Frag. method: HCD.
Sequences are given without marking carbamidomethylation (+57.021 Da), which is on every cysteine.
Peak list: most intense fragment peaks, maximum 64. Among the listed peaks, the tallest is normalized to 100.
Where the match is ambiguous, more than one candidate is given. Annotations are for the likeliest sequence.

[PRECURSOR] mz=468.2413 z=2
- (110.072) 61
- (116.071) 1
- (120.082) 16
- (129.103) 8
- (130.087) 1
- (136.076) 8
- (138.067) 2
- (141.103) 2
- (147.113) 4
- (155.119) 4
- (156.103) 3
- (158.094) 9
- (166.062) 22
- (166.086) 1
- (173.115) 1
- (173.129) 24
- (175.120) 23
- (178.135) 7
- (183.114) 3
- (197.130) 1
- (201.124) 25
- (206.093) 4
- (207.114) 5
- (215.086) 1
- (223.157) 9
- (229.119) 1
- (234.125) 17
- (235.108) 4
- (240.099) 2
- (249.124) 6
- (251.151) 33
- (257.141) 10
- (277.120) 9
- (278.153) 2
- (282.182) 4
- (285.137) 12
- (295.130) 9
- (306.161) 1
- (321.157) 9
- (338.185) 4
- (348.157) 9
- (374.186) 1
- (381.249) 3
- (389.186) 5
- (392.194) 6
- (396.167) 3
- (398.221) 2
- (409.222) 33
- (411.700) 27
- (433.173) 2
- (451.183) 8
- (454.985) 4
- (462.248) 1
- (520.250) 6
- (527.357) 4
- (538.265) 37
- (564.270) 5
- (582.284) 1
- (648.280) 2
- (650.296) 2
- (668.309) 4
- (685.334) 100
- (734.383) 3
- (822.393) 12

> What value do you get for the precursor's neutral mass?
Applying (m/z − 1.00728) × 2 yields 934.468 Da.

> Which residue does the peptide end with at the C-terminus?
Arginine (R).

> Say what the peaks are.
110.072	immonium H
120.082	immonium F
136.076	immonium Y
158.094	y1-NH3
175.120	y1
207.114	internal-AY-CO
223.157	a2
235.108	internal-AY
249.124	internal-FE-CO
251.151	b2
257.141	internal-HF-CO
277.120	internal-FE
285.137	internal-HF
321.157	y2-NH3
338.185	y2
348.157	internal-FEA
392.194	y3-NH3
398.221	b3
409.222	y3
411.700	y6^2+
520.250	y4-H2O
538.265	y4
668.309	y5-NH3
685.334	y5
822.393	y6

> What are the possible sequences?
IHFEAYR (prob. 99%)

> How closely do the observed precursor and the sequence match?
Computed m/z 468.2403, giving +2.1 ppm error.